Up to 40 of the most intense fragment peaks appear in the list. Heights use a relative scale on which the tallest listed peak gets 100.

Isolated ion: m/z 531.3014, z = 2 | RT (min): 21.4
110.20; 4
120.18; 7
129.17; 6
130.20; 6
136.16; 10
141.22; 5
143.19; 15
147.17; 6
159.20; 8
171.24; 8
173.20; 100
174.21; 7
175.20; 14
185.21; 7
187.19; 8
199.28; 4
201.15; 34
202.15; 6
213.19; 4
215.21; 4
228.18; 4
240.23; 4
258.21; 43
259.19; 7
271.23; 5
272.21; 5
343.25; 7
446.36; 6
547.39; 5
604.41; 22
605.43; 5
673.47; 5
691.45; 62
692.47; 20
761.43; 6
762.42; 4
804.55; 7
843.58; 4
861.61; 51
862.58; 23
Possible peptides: {"SLGLSGTSALR": 0.99}
Calculated mass: 1060.5877 Da
Protein match: Apolipophorins (LOC408961, A0A7M7SQ18)
Species: Apis mellifera
Neutral mass: 1060.588 Da
Cleavage: one end was not made by the enzyme
Order taken from the database: S1-L2, S8-L10
Explained peaks: 173.20 -> a2, 175.20 -> y1, 201.15 -> b2, 240.23 -> b3-H2O, 258.21 -> b3, 271.23 -> y2-NH3, 343.25 -> a4, 446.36 -> y4, 547.39 -> y5, 604.41 -> y6, 605.43 -> y6 13C, 673.47 -> y7-H2O, 691.45 -> y7, 692.47 -> y7 13C, 804.55 -> y8, 843.58 -> y9-H2O, 861.61 -> y9, 862.58 -> y9 13C

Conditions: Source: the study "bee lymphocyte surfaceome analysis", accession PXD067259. Sampled organism(s): Apis mellifera. Sample details: material: hemocytes; extract: cell-surface tryptic shaving peptides. The protease here was trypsin. Instrument = Orbitrap Exploris 240; fragmentation = HCD. Expect fragment mass errors of up to 0.5 m/z.